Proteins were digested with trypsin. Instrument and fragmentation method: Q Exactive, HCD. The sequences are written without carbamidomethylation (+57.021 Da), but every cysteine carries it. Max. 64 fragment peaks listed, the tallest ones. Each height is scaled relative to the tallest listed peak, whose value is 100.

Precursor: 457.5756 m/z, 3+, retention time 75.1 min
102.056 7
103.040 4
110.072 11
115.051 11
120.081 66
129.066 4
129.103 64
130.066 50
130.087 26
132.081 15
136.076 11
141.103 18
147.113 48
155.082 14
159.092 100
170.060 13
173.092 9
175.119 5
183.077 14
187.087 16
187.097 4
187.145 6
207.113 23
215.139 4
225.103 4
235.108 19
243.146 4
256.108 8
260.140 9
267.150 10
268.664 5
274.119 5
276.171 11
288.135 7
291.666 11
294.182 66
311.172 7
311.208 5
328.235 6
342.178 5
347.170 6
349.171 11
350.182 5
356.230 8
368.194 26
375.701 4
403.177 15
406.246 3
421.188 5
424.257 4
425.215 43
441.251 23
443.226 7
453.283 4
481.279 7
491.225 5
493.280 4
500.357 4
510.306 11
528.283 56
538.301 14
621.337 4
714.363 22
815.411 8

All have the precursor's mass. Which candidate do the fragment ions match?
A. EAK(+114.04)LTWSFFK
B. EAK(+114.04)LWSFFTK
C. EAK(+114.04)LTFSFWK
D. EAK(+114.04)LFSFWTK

Best fit: A

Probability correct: 99%
Interpreted peaks:
102.056  a1
120.081  imm. F
129.103  y1-H2O
130.087  y1-NH3
147.113  y1
159.092  imm. W
173.092  a2
183.077  b2-H2O
187.145  LT-CO internal
207.113  SF-CO internal
215.139  LT internal
235.108  SF internal
256.108  WS-H2O internal
260.140  TW-CO internal
274.119  WS internal
276.171  y2-H2O
288.135  TW internal
294.182  y2
328.235  K(+114.04)L-CO internal
349.171  y5-NH3(2+)
356.230  K(+114.04)L internal
403.177  WSF-H2O internal
421.188  WSF internal
425.215  b3-H2O
441.251  y3
443.226  b3
528.283  y4
538.301  b4-H2O
621.337  y9(2+)
714.363  y5
815.411  y6